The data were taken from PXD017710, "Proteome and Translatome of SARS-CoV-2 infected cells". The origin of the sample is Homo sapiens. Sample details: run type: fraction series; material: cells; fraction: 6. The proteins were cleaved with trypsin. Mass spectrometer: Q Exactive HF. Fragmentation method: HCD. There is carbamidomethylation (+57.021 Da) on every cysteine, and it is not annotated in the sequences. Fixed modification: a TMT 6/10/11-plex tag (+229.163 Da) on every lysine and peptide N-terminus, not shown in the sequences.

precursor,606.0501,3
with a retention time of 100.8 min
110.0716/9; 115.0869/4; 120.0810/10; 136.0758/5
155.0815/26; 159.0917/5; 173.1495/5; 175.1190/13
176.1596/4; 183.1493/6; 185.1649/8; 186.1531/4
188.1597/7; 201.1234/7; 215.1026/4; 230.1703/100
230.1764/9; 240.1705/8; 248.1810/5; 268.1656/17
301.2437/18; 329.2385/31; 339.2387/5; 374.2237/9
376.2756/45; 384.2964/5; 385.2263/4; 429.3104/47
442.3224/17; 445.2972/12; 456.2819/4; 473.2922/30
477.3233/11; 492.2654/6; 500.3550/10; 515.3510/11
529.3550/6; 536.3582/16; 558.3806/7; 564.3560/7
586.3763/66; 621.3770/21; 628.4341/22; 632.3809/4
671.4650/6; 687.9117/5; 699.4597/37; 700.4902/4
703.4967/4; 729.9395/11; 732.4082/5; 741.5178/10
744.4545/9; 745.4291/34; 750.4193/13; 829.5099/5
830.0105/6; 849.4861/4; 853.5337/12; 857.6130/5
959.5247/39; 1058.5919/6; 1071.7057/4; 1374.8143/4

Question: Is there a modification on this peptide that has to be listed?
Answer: No reportable modification.

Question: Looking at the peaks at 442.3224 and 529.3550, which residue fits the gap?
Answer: The spacing of 87.0326 matches serine (S), whose residue mass is 87.0320.

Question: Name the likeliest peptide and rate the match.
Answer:
1. VLSTDVDVILRK (99%)

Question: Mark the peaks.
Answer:
cleaved tag 230.17
a1 301.24
b1 329.24
y1 376.28
y5^2 429.31
b2 442.32
y2-NH3 515.35
b3 529.36
y7^2 536.36
y3-NH3 628.43
y10^2 687.91
y4-NH3 741.52
y11^2 744.45
b5 745.43
y5 857.61
b7 959.52
b8 1058.59
y7 1071.71
y10 1374.81